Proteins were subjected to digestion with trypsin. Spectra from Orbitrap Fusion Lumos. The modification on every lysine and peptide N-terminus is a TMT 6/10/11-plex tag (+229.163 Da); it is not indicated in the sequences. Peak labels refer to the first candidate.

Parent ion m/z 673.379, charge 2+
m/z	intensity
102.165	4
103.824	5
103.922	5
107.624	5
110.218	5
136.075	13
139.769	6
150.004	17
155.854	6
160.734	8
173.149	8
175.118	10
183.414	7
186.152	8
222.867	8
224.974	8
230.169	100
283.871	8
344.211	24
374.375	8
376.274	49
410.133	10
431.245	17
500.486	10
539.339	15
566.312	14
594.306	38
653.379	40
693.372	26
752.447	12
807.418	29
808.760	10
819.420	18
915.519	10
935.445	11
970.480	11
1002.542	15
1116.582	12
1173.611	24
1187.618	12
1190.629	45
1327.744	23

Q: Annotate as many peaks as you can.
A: 376.274 -> y1 +K, 539.339 -> y2 +Y, 653.379 -> y3 +N, 752.447 -> y4 +V, 915.519 -> y5 +Y, 1002.542 -> y6 +S, 344.211 -> b1 +N, 431.245 -> b2 +S, 594.306 -> b3 +Y, 693.372 -> b4 +V, 807.418 -> b5 +N, 970.480 -> b6 +Y, 566.312 -> a3, 136.075 -> Imm-Y, 230.169 -> intact tag

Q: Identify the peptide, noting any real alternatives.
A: NSYVNYK
Match confidence: 0.99

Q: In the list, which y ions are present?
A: y1, y2, y3, y4, y5 and y6.

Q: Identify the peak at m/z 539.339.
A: The signal at m/z 539.339 corresponds to y2, namely the last 2 residues (YK), charge 1+.

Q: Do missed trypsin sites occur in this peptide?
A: Zero.

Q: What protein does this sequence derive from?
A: Chromosome 4 C1orf131 homolog (C4H1orf131, A0A8P0NDQ3), residues 214 to 220 (shared; other genes: 1).